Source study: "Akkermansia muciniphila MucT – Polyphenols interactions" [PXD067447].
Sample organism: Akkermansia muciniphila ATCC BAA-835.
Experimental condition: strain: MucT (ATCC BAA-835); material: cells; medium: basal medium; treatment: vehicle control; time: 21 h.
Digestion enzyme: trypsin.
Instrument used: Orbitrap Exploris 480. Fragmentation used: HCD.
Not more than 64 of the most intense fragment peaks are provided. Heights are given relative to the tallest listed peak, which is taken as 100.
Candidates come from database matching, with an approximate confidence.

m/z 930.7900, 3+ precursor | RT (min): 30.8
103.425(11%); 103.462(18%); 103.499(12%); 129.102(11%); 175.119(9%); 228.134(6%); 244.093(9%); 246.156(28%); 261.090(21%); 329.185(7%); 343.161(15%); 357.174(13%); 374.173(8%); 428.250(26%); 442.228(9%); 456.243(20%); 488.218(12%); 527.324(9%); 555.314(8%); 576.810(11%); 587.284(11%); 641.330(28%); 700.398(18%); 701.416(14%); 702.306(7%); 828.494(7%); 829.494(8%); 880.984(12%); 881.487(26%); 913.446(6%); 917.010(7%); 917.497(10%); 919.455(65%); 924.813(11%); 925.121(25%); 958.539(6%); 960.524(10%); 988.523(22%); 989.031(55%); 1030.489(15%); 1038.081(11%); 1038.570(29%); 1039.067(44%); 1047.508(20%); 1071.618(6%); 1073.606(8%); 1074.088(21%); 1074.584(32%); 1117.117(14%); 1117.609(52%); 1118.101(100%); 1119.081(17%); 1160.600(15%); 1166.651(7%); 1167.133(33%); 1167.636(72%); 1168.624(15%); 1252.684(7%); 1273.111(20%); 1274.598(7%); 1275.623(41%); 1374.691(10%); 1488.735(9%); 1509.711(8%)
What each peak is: 641.33 [y10++], 246.16 [y2+], 925.12 [parent-NH3+++], 1273.11 [b21++], 576.81 [y9++], 175.12 [y1+], 1509.71 [b13+]
Putative peptide: IYGTCFPNRTQLDEHLERLEEAR
Assignment confidence: 60%
Probable second peptide in the scan: VGEGIVSAVGSAPSYKDVLEKPEVISR (3+, m/z 929.50): 343.16 [b4+], 456.24 [b5+], 555.31 [b6+], 700.40 [y6+], 828.49 [y7+], 1374.69 [b15+]